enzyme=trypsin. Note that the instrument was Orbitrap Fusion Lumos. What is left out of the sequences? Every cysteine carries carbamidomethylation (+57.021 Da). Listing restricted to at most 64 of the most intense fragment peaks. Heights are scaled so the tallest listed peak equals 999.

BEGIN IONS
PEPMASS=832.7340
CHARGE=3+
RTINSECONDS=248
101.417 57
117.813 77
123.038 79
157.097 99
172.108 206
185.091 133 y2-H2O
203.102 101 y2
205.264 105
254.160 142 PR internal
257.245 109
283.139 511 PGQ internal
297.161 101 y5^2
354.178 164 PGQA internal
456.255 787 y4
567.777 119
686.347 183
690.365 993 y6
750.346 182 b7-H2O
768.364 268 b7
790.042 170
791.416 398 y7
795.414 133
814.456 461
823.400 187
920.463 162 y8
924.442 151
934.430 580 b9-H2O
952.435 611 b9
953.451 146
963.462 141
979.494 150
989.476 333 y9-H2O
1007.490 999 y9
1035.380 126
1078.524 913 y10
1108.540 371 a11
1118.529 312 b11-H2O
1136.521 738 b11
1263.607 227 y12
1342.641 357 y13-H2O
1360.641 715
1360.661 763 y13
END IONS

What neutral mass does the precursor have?
It is 2495.180 Da, since (m/z − 1.00728) × 3 gives that value.

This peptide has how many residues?
Length: 24 residues.

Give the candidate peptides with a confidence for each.
1) EPRPNSSPSPSPGQASETPHPRPS | 0.99

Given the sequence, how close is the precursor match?
We calculate m/z 832.7336, so the error is +0.5 ppm.

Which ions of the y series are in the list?
y2, y4, y5, y6, y7, y8, y9, y10, y12 and y13.

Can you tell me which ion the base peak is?
mz=1007.490; ion=y9; description=the last 9 residues (SETPHPRPS), charge 1+